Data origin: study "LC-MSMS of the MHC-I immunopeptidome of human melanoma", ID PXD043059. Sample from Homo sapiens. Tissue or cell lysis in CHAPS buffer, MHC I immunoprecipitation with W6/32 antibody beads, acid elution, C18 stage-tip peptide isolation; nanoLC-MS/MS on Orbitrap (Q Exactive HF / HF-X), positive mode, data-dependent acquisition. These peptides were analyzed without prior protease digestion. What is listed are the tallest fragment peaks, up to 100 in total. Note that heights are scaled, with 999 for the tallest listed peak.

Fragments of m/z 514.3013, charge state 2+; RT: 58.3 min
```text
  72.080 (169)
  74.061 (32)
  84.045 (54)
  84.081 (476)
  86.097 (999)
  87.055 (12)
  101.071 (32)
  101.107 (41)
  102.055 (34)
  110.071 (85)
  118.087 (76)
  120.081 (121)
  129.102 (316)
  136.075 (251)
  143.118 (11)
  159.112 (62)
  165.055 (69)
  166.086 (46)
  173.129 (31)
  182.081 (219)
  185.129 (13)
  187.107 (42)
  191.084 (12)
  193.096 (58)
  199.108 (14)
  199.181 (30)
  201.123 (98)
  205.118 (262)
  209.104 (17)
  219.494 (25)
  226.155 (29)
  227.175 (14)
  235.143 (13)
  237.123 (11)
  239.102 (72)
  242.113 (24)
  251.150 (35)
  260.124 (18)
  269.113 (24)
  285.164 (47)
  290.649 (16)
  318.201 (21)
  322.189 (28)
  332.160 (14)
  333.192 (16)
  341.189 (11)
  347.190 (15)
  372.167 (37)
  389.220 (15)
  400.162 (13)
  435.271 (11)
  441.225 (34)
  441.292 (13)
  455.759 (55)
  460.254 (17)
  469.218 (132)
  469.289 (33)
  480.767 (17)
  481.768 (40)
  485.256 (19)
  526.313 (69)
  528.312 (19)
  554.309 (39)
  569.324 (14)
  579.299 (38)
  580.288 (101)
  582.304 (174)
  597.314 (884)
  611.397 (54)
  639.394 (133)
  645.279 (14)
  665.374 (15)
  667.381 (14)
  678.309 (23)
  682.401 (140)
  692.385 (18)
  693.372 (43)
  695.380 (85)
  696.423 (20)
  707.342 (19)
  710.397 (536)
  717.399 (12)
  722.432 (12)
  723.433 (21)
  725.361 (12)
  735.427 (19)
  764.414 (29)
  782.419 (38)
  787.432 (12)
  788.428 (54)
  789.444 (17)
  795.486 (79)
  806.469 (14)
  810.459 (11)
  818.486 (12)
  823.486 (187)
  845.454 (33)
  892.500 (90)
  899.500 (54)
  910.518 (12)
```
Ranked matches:
  KPYAHILSV - 99%
PTMs: none; Precursor mass error: +1.8 ppm; Matched intensity: 71%; Bonds covered: 8 of 8; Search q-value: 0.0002; From protein: Protein phosphatase EYA3 (EYA3, Q99504); Residues: 75-83; Precursor neutral mass: 1026.588 Da
Marked peaks: immonium L/I 86.097, b5 597.314, b6 710.397, immonium K-NH3 84.081, y2 205.118, immonium Y 136.075, b7 823.486, internal PYAHI 582.304, immonium V 72.080, a6 682.401, y6 639.394, internal PYAH 469.218, b5-NH3 580.288, internal LS 201.123, b8-H2O 892.500, immonium H 110.071, a7 795.486, y1 118.087, b8++ 455.759, y8 899.500, b6-NH3 693.372, y2-H2O 187.107, a1 101.107, b5-H2O 579.299, internal YAH 372.167, internal HI 251.150, internal LS-CO 173.129, internal IL-CO 199.181, b2 226.155, internal AHI 322.189, y3 318.201, b6-H2O 692.385, b4 460.254, internal AH 209.104, b5-NH3++ 290.649, b3 389.220, b6-NH3++ 347.190, b7-NH3 806.469, internal PYA 332.160, internal IL 227.175, b8 910.518, internal AHIL 435.271